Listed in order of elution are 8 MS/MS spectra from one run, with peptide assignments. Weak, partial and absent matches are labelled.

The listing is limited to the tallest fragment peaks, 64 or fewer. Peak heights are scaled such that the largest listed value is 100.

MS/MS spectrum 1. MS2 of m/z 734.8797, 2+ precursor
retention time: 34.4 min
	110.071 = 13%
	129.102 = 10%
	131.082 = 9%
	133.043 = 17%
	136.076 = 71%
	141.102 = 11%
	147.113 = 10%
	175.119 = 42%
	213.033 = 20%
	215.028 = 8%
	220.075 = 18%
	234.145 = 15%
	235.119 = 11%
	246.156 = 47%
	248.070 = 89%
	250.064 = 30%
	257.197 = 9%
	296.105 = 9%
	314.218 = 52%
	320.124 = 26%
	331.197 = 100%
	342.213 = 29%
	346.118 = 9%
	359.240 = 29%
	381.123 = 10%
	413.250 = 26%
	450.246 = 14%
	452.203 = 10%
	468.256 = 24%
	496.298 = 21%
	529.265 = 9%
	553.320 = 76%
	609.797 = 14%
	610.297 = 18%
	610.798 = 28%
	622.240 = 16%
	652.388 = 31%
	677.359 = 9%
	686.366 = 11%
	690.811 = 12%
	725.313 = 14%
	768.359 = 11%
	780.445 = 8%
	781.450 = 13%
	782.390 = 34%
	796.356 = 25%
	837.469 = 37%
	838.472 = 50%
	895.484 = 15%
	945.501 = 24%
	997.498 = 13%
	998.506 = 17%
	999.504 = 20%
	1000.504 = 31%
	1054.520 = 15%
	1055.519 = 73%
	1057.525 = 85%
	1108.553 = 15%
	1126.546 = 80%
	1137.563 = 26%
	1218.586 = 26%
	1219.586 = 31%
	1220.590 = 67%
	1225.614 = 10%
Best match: K[+114.0429]VAC[+57.0215]IGAWHPSK with an M+1 precursor 0.99
Fragment matches:
y1 147.11
y2 234.15
y3 331.20
y4 468.26
y7 782.39
y8 895.48
y10 1126.55
y11 1225.61
b2 342.21
b3 413.25
b5 686.37
b8 1000.50
b9 1137.56
y1-H2O 129.10
y4-H2O 450.25
a2 314.22
int GAWH 452.20
Imm-H 110.07
Imm-C(cam) 133.04

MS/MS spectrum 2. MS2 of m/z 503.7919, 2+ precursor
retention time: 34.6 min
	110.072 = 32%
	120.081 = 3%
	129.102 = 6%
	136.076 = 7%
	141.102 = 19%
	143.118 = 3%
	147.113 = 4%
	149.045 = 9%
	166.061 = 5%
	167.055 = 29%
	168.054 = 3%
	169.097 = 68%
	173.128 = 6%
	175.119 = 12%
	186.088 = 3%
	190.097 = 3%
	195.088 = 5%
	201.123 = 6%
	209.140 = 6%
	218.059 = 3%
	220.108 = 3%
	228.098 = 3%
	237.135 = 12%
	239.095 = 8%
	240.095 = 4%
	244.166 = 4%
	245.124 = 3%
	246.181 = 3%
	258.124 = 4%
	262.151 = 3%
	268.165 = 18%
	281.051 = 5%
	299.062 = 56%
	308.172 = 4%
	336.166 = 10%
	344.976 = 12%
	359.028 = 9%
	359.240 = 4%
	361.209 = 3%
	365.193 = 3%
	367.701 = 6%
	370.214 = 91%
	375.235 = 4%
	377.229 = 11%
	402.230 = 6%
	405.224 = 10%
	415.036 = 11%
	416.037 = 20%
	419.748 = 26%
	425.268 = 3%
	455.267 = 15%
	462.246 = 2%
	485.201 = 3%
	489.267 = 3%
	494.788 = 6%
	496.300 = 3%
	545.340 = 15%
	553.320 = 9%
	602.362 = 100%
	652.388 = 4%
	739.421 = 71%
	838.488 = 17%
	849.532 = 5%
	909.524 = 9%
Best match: PAVHGGILSR 0.99
Fragment matches:
y1 175.12
y2 262.15
y3 375.24
y5 545.34
y6 602.36
y7 739.42
y7++ 370.21
y8 838.49
y8++ 419.75
y9 909.52
y9++ 455.27
b2 169.10
b3 268.17
b4 405.22
b5 462.25
y2-NH3 245.12
y7-H2O++ 361.21
a2 141.10
a4 377.23
p-H2O++ 494.79
int LS-CO 173.13
int HG 195.09
int LS 201.12
int VH-CO 209.14
int VH 237.14
int AVH 308.17
int AVHG 365.19
Imm-H 110.07

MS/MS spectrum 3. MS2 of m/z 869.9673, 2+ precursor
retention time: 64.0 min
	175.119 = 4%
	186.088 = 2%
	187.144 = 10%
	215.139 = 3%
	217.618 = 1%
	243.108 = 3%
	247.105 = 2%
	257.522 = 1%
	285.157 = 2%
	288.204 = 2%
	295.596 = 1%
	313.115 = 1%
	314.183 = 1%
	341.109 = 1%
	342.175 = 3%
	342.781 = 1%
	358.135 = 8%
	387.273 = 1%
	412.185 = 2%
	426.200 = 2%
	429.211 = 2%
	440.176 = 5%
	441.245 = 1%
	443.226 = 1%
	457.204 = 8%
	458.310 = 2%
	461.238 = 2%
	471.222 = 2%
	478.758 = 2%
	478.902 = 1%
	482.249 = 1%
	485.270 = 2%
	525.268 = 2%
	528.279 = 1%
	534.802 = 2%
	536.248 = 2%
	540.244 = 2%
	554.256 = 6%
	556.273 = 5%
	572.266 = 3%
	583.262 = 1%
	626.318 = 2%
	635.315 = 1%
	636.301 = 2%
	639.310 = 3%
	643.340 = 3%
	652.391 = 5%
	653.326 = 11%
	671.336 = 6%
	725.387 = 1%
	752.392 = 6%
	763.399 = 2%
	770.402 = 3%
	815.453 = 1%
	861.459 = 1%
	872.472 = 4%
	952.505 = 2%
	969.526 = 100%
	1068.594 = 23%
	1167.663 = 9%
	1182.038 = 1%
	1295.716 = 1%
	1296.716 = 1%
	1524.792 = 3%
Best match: TLN[+0.9840]GGQVVPGYGHAVLR 0.60; TLNGGQ[+0.9840]VVPGYGHAVLR 0.35
The peaks do not settle the modification site.
Fragment matches, assuming the first:
y1 175.12
y2 288.20
y3 387.27
y4 458.31
y6 652.39
y7 815.45
y8 872.47
y9 969.53
y9++ 485.27
y10 1068.59
y10++ 534.80
y11 1167.66
y12 1295.72
y15 1524.79
b2 215.14
b6 572.27
b7 671.34
b8 770.40
y9-NH3 952.51
b5-H2O 426.20
b6-H2O 554.26
b7-H2O 653.33
b8-H2O 752.39
a2 187.14
a7 643.34
p-NH3++ 861.46
int GQ 186.09
int GGQ 243.11
int GQV 285.16
int GGQV 342.18
int N[+0.9840]GGQ 358.14
int PGYGHA 583.26
y12 iso1 1296.72

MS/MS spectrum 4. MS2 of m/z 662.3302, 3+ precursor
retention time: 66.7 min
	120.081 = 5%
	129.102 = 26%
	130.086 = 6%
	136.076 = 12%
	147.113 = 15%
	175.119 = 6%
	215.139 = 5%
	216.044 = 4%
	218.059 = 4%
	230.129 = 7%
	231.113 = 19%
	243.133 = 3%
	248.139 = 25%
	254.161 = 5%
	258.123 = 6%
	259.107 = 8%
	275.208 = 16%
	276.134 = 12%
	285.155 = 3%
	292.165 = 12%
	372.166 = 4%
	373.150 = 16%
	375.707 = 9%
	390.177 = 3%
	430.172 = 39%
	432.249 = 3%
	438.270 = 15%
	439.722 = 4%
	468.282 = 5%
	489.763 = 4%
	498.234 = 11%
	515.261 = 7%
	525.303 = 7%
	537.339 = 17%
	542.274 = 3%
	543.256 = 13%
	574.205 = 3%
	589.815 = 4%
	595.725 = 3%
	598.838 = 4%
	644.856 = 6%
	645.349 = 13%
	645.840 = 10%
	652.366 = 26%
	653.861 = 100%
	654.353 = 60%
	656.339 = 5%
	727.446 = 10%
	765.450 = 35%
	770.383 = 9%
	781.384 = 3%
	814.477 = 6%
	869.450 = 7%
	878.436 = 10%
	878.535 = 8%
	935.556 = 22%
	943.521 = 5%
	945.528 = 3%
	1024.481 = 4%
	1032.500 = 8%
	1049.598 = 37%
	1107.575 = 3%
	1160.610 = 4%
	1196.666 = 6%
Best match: RPHVIM[+15.9949]LDEPTNYLDR 0.50
Fragment matches:
y1 175.12
y6 781.38
y7 878.44
y7++ 439.72
b2 254.16
b6++ 375.71
b7++ 432.25
b8++ 489.76
Imm-Y 136.08

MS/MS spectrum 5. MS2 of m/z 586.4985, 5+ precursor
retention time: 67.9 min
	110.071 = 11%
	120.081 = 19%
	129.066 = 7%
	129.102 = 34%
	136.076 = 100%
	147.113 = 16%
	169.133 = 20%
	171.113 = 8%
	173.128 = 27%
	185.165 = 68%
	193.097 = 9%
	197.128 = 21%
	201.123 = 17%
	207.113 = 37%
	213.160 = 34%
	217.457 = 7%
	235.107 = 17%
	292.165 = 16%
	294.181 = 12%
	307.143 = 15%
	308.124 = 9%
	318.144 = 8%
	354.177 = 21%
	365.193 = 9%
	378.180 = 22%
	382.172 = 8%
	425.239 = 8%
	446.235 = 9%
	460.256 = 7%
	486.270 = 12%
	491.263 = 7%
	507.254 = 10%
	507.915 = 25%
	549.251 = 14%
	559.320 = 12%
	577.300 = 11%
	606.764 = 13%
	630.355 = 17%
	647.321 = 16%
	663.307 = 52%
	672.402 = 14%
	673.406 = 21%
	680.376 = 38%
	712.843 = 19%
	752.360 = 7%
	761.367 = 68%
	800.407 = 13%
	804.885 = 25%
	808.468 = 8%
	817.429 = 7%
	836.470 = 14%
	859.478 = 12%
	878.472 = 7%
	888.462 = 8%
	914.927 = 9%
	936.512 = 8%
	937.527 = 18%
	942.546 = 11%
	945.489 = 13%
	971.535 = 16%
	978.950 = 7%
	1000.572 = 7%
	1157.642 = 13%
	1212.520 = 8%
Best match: IVLNHPGQIGAGYSPVLDC[+57.0215]HTAHIAC[+57.0215]K 0.99
Fragment matches:
y1 147.11
y2 307.14
y3 378.18
y4 491.26
y7 800.41
y9++ 549.25
y10 1212.52
y10++ 606.76
y11++ 663.31
y12++ 712.84
y13++ 761.37
y13+++ 507.92
y14++ 804.89
y16++ 914.93
y18++ 978.95
y21+++ 752.36
b2 213.16
b8 859.48
b12 1157.64
y1-H2O 129.10
a2 185.17
int GA 129.07
int PV-CO 169.13
int IG 171.11
int PV 197.13
int GYS 308.12
int LNH 365.19
int PVLD 425.24
Imm-H 110.07
Imm-Y 136.08

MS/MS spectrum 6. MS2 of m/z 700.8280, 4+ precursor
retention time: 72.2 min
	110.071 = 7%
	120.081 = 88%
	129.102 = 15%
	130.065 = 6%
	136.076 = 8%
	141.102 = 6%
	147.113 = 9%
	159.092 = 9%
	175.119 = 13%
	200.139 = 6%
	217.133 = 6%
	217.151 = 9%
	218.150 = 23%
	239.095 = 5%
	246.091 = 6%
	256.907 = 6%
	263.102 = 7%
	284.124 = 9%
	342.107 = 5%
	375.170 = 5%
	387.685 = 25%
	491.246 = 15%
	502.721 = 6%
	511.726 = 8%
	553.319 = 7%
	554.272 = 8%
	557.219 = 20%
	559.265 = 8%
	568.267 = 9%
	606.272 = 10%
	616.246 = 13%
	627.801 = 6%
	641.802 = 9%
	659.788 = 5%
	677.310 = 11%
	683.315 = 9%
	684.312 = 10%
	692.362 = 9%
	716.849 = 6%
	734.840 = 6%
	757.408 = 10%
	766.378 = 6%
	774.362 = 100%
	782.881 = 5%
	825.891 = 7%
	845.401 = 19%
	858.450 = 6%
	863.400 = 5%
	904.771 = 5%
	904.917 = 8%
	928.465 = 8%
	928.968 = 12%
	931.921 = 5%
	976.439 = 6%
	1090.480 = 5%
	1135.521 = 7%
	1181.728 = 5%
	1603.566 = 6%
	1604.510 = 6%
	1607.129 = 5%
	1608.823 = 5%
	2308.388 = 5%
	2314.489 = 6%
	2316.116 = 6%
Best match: FN[+0.9840]GGGHINHSLFWK[+114.0429]NMAPADSADAK 0.90
Fragment matches:
y1 147.11
y2 218.15
y5 491.25
y6 606.27
y7 677.31
y8 774.36
y8++ 387.69
y9 845.40
y10 976.44
y11 1090.48
b2 263.10
b7 684.31
b10++ 511.73
b11 1135.52
b11++ 568.27
b12++ 641.80
b13++ 734.84
y1-H2O 129.10
y2-H2O 200.14
b10-H2O++ 502.72
b11-H2O++ 559.27
int NM 246.09
int PAD 284.12
int PADSAD 557.22
Imm-H 110.07
Imm-F 120.08
Imm-W 159.09

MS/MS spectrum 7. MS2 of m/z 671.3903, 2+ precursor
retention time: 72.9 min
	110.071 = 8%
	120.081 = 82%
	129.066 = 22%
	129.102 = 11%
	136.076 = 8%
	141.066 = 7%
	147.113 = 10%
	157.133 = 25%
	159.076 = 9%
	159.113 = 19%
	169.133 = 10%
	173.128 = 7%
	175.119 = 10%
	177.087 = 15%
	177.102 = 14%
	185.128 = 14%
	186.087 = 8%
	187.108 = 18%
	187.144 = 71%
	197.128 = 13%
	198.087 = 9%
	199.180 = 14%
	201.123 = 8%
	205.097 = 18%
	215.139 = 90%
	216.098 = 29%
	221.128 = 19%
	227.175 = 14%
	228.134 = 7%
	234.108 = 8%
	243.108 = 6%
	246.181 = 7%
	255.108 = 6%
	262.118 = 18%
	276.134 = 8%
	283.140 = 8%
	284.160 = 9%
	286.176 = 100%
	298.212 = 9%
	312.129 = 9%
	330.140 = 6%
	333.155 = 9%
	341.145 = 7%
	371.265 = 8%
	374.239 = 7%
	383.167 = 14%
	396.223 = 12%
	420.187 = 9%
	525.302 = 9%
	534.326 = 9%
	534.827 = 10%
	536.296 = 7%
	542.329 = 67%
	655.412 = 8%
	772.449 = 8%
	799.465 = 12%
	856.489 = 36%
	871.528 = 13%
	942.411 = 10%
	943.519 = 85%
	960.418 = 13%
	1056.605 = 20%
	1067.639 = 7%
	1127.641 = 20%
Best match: TLAISGGSLPANLK 0.99
Fragment matches:
y1 147.11
y3 374.24
y5 542.33
y6 655.41
y8 799.47
y9 856.49
y10 943.52
y11 1056.61
y12 1127.64
b2 215.14
b3 286.18
y1-H2O 129.10
b2-H2O 197.13
b6-H2O 525.30
a2 187.14
int LA-CO 157.13
int IS-CO 173.13
int LA 185.13
int AN 186.09
int IS 201.12
int NL 228.13
int PAN 283.14
int LAI 298.21
int LPAN 396.22

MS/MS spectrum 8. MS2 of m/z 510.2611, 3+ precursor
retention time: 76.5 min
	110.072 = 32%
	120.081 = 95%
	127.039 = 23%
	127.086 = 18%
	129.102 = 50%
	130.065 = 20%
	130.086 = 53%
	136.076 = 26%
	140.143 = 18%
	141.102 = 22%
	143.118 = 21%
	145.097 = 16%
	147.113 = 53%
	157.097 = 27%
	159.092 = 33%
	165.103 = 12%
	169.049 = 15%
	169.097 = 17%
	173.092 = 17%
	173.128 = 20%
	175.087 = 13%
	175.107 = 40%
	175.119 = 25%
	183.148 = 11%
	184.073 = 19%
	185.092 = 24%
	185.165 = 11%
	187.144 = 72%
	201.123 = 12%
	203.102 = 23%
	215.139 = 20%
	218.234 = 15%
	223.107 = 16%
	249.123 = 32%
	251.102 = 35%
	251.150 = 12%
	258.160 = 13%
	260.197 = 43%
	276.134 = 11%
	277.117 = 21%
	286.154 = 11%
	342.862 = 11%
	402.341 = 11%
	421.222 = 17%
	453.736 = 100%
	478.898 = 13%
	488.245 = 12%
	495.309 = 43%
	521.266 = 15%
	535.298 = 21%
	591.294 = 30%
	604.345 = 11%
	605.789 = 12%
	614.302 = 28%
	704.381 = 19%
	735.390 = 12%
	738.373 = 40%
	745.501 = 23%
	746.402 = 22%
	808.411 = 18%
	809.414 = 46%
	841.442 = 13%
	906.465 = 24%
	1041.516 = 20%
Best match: TTVWAEHLSDELK 0.99
Fragment matches:
y1 147.11
y2 260.20
y5 591.29
y6 704.38
y7 841.44
y7++ 421.22
y9 1041.52
y9++ 521.27
y10++ 614.30
b2 203.10
b4 488.25
y1-H2O 129.10
y1-NH3 130.09
y10-NH3++ 605.79
b2-H2O 185.09
a2 175.11
Imm-H 110.07
Imm-W 159.09

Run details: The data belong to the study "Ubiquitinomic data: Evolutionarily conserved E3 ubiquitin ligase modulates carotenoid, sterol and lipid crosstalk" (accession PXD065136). The sample derives from Phaffia rhodozyma. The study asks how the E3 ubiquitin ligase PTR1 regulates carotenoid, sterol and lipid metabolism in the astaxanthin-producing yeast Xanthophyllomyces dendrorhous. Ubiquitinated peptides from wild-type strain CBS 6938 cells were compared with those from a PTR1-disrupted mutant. Experimental condition: strain: CBS 6938; genotype: wild type; material: cells; time: 12 h culture; extract: K-ε-GG ubiquitin remnant peptide enrichment. enzyme=trypsin. Mass spectrometer Q Exactive HF-X, fragmentation HCD.